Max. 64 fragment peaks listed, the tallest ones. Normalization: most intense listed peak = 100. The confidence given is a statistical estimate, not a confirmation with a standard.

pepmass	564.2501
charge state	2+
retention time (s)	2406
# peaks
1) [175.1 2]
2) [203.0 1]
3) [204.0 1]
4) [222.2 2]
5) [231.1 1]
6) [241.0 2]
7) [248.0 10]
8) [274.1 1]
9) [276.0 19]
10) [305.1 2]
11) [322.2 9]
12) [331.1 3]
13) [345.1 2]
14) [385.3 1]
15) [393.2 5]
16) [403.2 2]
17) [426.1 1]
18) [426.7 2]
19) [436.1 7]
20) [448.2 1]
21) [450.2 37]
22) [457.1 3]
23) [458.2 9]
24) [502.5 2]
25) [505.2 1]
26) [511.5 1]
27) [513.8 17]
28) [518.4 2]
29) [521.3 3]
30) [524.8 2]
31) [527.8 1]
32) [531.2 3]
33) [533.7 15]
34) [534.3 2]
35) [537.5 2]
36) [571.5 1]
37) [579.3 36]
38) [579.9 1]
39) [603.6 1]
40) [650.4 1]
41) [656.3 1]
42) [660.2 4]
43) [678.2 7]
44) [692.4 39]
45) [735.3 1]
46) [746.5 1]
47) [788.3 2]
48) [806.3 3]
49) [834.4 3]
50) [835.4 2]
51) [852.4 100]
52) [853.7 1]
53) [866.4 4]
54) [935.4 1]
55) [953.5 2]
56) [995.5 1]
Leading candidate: TC(pam)C(cam)LEGAFR [0.90]
Elemental formula: C46H74N14O15S2
Calculated monoisotopic mass: 1126.4900 Da
Bonds covered: 8 of 8
From protein: Voltage-dependent calcium channel gamma-3 subunit (Cacng3, Q9JJV5)
Interpreted peaks: [(248.0, "a2"), (276.0, "b2"), (322.2, "y2"), (393.2, "y3"), (436.1, "b3"), (450.2, "y4"), (513.8, "y8(2+)"), (521.3, "a4"), (531.2, "b4-H2O"), (579.3, "y5"), (660.2, "b5-H2O"), (678.2, "b5"), (692.4, "y6"), (806.3, "b7"), (834.4, "y7-H2O"), (852.4, "y7"), (953.5, "b8")]

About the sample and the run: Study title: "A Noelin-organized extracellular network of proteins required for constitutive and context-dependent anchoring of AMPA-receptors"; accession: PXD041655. Organisms in this study: Mus musculus and Rattus norvegicus. Sample details: method: Orbitrap Elite, nanoLC-MS/MS, CID top-10, positive; genotype: wild type; treatment: affinity purification with anti-GluA1-4 antibody mix. Digestion protease: trypsin. Fragmentation was done with CID. Fragment m/z values are accurate only to about 0.5.